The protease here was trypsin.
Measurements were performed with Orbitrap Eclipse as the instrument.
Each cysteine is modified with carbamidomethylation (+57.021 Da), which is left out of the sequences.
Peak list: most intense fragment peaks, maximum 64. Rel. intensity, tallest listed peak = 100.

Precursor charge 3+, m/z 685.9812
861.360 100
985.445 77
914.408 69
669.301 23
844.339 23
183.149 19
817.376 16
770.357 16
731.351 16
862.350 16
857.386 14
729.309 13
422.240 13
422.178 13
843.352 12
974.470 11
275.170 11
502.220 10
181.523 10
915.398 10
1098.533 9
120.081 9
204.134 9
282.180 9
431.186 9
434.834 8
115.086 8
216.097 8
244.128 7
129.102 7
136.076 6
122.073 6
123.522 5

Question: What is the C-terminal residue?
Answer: Residue: lysine (K).

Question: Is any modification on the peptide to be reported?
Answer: No modifications to list.

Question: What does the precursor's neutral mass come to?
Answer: 2054.922 Da, obtained as 3 × (m/z − 1.00728).

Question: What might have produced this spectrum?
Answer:
1. DKEEGSTNPLAGSTSCFAGK (99%)

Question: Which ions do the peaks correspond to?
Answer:
mz,ion
861.360,b8
985.445,y10
914.408,y9
669.301,y6
844.339,b8-NH3
770.357,y7
857.386,y8
729.309,b7-H2O
422.240,y4
422.178,b8-H2O++
843.352,b8-H2O
275.170,y3
502.220,b4
1098.533,y11
120.081,imm(F)
204.134,y2
282.180,internal PLA
431.186,b8++
216.097,internal TN
244.128,b2
129.102,y1-H2O

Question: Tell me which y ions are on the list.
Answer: y2, y3, y4, y6, y7, y8, y9, y10 and y11.